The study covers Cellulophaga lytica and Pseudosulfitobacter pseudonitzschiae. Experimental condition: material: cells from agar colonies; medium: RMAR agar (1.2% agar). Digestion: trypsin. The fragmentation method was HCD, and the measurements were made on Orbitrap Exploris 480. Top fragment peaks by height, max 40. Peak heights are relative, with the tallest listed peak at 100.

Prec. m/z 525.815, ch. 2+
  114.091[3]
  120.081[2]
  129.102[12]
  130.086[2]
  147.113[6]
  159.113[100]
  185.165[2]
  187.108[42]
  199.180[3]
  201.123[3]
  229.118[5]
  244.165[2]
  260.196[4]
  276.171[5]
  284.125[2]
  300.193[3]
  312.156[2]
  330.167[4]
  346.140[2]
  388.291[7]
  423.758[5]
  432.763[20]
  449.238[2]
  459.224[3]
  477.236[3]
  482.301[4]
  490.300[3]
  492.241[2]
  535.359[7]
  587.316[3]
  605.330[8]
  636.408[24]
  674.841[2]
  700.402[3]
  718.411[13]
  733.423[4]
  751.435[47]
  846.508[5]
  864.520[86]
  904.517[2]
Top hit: SVLDTFKLK
Assignment confidence: firm, 99%
Modified residues: none | Molecular formula: C49H83N11O14 | Theoretical neutral mass: 1049.6121 Da | Bond coverage: 8 of 8 | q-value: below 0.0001 | Species: Cellulophaga lytica | Precursor neutral mass: 1049.615 Da | Order taken from the database: none
Peak assignments:
120.081,Imm-F
129.102,y1-H2O
130.086,y1-NH3
147.113,y1
159.113,a2
187.108,b2
201.123,internal LD-CO
229.118,internal LD
260.196,y2
276.171,internal FK
300.193,b3
312.156,internal LDT-H2O
330.167,internal LDT
388.291,y3
423.758,y7-H2O^2+
432.763,y7^2+
477.236,internal LDTF
482.301,y8^2+
490.300,internal TFKL
535.359,y4
636.408,y5
733.423,y6-H2O
751.435,y6
846.508,y7-H2O
864.520,y7
904.517,b8